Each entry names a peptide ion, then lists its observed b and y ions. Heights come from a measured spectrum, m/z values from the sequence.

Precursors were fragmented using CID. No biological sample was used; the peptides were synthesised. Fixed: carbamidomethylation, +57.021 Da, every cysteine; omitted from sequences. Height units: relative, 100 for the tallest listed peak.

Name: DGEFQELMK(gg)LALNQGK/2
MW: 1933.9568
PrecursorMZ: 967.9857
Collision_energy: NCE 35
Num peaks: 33
332.193 7 y3
446.236 31 y4
449.167 7 b4
493.293 4 y8^2
559.320 38 y5
577.225 3 b5
615.355 3 y10^2
630.357 56 y6
653.311 2 b10^2
679.877 3 y11^2
688.829 11 b11^2
706.268 20 b6
743.441 56 y7
745.371 7 b12^2
802.393 10 b13^2
817.440 27 y13^2
819.352 32 b7
866.422 10 b14^2
881.961 2 y14^2
894.933 19 b15^2
910.472 70 y15^2
950.392 100 b8
985.579 36 y8
1116.619 35 y9
1192.530 24 b9
1229.703 25 y10
1305.614 13 b10
1358.746 17 y11
1376.651 18 b11
1486.805 5 y12
1489.736 24 b12
1603.778 6 b13
1731.837 6 b14

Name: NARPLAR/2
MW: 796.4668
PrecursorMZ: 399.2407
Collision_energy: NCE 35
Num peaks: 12
175.119 33 y1
186.087 10 b2
228.650 12 y4^2
246.156 4 y2
306.701 8 y5^2
312.185 1 b6^2
342.188 30 b3
359.240 4 y3
439.241 7 b4
456.293 100 y4
552.325 12 b5
623.362 49 b6

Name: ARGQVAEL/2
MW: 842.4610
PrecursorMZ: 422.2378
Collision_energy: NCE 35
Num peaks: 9
132.102 4 y1
261.145 3 y2
332.182 2 y3
356.690 26 b7^2
386.719 2 y7^2
413.226 100 b4
512.294 3 b5
583.331 6 b6
712.374 9 b7

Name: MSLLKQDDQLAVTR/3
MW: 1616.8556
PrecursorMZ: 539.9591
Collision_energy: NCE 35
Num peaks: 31
175.119 1 y1
219.080 8 b2
276.167 9 y2
280.182 3 y5^2
332.164 7 b3
344.211 3 y6^2
375.235 41 y3
401.725 2 y7^2
408.718 2 b7^2
445.248 13 b4
446.272 100 y4
459.238 1 y8^2
466.231 14 b8^2
523.267 3 y9^2
530.261 32 b9^2
559.356 39 y5
573.343 11 b5
586.803 56 b10^2
622.321 21 b11^2
643.857 30 y11^2
671.855 3 b12^2
687.415 9 y6
700.399 53 y12^2
701.401 8 b6
722.379 1 b13^2
743.915 51 y13^2
802.442 2 y7
816.428 3 b7
931.455 7 b8
1045.527 2 y9
1059.514 8 b9

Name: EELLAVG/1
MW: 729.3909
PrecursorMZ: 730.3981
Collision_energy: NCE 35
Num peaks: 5
372.177 3 b3
472.313 1 y5
485.261 5 b4
556.298 27 b5
655.366 100 b6

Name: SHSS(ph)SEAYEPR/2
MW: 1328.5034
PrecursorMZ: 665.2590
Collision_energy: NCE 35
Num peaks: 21
225.098 58 b2
272.172 100 y2
312.130 12 b3
383.624 4 b7^2
401.214 41 y3
479.129 5 b4
529.677 1 b9^2
553.214 2 y9^2
564.278 32 y4
566.161 4 b5
578.203 6 b10^2
621.743 15 y10^2
635.315 40 y5
695.203 13 b6
764.357 17 y6
766.240 18 b7
851.389 23 y7
929.304 35 b8
1018.388 19 y8
1058.346 55 b9
1105.420 47 y9

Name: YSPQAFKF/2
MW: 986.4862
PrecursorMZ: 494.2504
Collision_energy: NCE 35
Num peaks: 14
166.086 8 y1
251.103 19 b2
294.181 7 y2
369.203 100 y6^2
411.711 9 b7^2
412.719 2 y7^2
441.250 2 y3
476.214 6 b4
512.287 2 y4
547.251 1 b5
694.320 8 b6
737.398 49 y6
822.414 13 b7
824.430 3 y7

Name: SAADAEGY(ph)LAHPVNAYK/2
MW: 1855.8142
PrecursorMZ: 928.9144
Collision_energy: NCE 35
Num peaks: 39
310.176 3 y2
345.140 3 b4
381.213 4 y3
416.178 9 b5
495.256 10 y4
545.220 6 b6
583.729 4 b11^2
594.325 5 y5
602.242 4 b7
628.297 4 y10^2
632.256 2 b12^2
656.808 6 y11^2
681.790 5 b13^2
691.377 100 y6
721.329 7 y12^2
738.811 7 b14^2
756.848 31 y13^2
774.330 3 b15^2
814.361 13 y14^2
828.436 47 y7
845.271 15 b8
849.880 23 y15^2
855.862 9 b16^2
885.398 5 y16^2
899.473 32 y8
958.355 9 b9
1012.557 36 y9
1029.392 16 b10
1166.451 85 b11
1255.587 8 y10
1263.504 2 b12
1312.609 26 y11
1362.573 13 b13
1441.651 3 y12
1476.615 6 b14
1512.688 2 y13
1547.653 4 b15
1627.715 1 y14
1710.716 8 b16

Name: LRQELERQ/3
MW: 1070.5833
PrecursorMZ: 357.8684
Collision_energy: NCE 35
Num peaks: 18
147.076 4 y1
199.629 2 b3^2
216.614 2 y3^2
264.150 24 b4^2
270.192 8 b2
273.156 12 y4^2
303.178 16 y2
320.692 57 b5^2
337.677 1 y5^2
385.214 6 b6^2
398.251 6 b3
401.706 5 y6^2
432.220 100 y3
463.264 19 b7^2
479.757 9 y7^2
527.294 33 b4
545.304 14 y4
640.378 3 b5

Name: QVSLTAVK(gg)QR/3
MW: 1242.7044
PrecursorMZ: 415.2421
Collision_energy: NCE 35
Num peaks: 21
175.119 15 y1
228.134 6 b2
273.161 81 y3^2
303.178 80 y2
315.166 1 b3
322.696 100 y4^2
358.214 50 y5^2
408.738 43 y6^2
428.250 1 b4
465.280 19 y7^2
471.274 6 b8^2
508.796 96 y8^2
529.298 6 b5
535.304 2 b9^2
545.315 91 y3
558.330 5 y9^2
600.335 19 b6
644.384 21 y4
699.404 11 b7
715.421 13 y5
816.469 2 y6

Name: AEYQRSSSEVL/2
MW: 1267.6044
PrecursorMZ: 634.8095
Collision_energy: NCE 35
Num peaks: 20
201.087 2 b2
231.170 7 y2
364.150 2 b3
447.245 3 y4
455.207 1 b8^2
492.209 2 b4
519.728 44 b9^2
534.277 6 y5
534.770 12 y9^2
569.262 100 b10^2
621.309 2 y6
648.310 6 b5
735.342 3 b6
777.410 3 y7
822.374 7 b7
905.469 2 y8
909.406 4 b8
1038.449 27 b9
1068.532 3 y9
1137.517 4 b10